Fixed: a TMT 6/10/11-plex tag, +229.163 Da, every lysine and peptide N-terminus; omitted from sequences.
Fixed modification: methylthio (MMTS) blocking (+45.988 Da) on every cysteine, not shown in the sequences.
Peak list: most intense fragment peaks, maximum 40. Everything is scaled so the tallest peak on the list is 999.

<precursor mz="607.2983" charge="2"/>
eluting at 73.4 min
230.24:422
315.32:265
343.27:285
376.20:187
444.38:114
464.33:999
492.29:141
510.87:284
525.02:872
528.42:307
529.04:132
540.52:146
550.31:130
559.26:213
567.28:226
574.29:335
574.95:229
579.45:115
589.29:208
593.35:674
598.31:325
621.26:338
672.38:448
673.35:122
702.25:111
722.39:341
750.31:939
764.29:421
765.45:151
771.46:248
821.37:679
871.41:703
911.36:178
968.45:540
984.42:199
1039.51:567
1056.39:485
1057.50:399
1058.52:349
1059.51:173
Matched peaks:
* 315.32 = a1
* 343.27 = b1
* 376.20 = y3-NH3
* 464.33 = y4
* 492.29 = b2
* 593.35 = y5
* 598.31 = prec-H2O++
* 621.26 = b3
* 722.39 = y6
* 750.31 = b4
* 821.37 = b5
* 871.41 = y7
* 968.45 = b6
* 1039.51 = b7
Proposed peptide: ICEEAFAR (high)
Elemental formula: C49[13C]4H85N12[15N]O15S2; Calculated monoisotopic mass: 1212.5834 Da; Mass error: -1.1 ppm; Share of listed intensity explained: 50%; Source protein: 2-oxoglutarate dehydrogenase complex component E1 (OGDH, Q02218); Position in protein: 565-572; Protein's organism: Homo sapiens; Residues the ladder does not order: none

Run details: The sample comes from Homo sapiens. The sample was digested using trypsin. Peptides were fragmented with CID and the spectra were recorded on Orbitrap Fusion Lumos. The fragment scans are low resolution (about ±0.5 m/z).